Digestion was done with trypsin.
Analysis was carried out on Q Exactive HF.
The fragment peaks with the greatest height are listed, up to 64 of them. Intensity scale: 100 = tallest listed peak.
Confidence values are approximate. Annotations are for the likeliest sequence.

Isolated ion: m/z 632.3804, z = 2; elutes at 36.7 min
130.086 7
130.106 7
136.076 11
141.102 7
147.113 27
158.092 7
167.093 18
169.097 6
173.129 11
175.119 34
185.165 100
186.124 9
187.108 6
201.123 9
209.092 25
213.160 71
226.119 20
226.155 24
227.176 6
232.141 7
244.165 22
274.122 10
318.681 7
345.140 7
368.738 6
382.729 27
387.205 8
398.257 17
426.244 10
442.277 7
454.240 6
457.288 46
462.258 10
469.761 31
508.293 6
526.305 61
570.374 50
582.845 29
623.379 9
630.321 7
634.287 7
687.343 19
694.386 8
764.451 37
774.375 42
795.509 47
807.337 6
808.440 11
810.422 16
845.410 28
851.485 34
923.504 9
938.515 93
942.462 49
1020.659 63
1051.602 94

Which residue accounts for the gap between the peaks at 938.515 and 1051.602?
The separation is 113.087, consistent with leucine or isoleucine (L/I) at residue mass 113.084.

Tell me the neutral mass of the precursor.
1262.746 Da, from (m/z − 1.00728) × 2.

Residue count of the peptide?
11 amino acid residues.

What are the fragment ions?
147.11 = y1 | 244.17 = y2 | 457.29 = y4 | 570.37 = y5 | 764.45 = y6 | 382.73 = y6++ | 851.49 = y7 | 426.24 = y7++ | 938.52 = y8 | 469.76 = y8++ | 1051.60 = y9 | 526.31 = y9++ | 582.85 = y10++ | 213.16 = b2 | 694.39 = b6 | 130.09 = y1-NH3 | 226.16 = y2-H2O | 185.17 = a2 | 623.38 = parent-H2O++ | 173.13 = internal LS-CO | 201.12 = internal LS | 227.18 = internal IL

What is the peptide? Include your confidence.
VILSSH[Carbamidomethyl]LGRPK
Confidence: very likely, 90%

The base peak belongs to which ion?
The ion at m/z 185.165 is a2, corresponding to the first 2 residues (VI), charge 1+, minus CO.

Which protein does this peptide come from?
Phosphoglycerate kinase (KK1_046179, A0A151QRT5), residues 137 to 147 (other genes whose proteins hold it: 1).

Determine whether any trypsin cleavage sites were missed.
None were missed.

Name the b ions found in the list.
b2 and b6.